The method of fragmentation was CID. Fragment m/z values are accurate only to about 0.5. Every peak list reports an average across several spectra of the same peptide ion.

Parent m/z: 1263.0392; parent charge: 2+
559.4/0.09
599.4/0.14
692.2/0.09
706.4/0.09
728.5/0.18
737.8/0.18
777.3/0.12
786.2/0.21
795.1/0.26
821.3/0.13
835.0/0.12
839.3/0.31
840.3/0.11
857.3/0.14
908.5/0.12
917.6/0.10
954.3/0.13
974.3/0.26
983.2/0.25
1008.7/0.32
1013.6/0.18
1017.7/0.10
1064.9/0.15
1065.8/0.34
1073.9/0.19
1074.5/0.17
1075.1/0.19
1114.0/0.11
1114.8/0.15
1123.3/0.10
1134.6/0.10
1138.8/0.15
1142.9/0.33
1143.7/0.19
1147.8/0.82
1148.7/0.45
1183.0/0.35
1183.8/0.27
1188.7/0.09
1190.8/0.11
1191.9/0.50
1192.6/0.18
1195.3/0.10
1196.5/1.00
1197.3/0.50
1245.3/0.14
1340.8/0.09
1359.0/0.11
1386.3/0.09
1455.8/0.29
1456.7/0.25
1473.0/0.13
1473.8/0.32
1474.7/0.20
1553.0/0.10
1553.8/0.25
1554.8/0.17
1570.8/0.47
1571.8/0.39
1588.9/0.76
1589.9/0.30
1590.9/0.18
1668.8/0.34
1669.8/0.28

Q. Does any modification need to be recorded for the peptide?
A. Yes. Present: dimethylation on the N-terminus, dimethylation on K1, dimethylation on K2, dimethylation on K6 and phosphorylation on S17.

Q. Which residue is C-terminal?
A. The residue is aspartate (D).

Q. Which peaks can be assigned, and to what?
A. b4 at 599.4 | y5 at 692.2 | b5 at 728.5 | b12²⁺ at 795.1 | y8-H3PO4 at 839.3 | y8-H3PO4+i at 840.3 | y9-H3PO4 at 954.3 | b16²⁺ at 983.2 | b7 at 1013.6 | b17-H3PO4²⁺ at 1017.7 | a8 at 1114.8 | b18²⁺ at 1123.3 | b8 at 1142.9 | b8+i at 1143.7 | b19-H3PO4²⁺ at 1147.8 | b10-H2O at 1340.8 | b11-H2O at 1455.8 | b11-H2O+i at 1456.7 | b11 at 1473.8 | b11+i at 1474.7 | b12-H2O at 1570.8 | b12-H2O+i at 1571.8 | b12 at 1588.9 | b12+i at 1589.9

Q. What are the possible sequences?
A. {"[Dimethyl]-K[Dimethyl]K[Dimethyl]EEEK[Dimethyl]EESEDDGGMMS[Phospho]LFD": "high, 95%"}

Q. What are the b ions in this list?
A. b4, b5, b7, b8, b11, b12, b16 and b18.

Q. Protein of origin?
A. Large ribosomal subunit protein P2v (RPP2E, Q9LUK2), residues 95 to 114.

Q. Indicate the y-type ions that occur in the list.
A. y5.

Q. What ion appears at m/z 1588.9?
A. m/z 1588.9 is b12: the first 12 residues (KKEEEKEESEDD), charge 1+.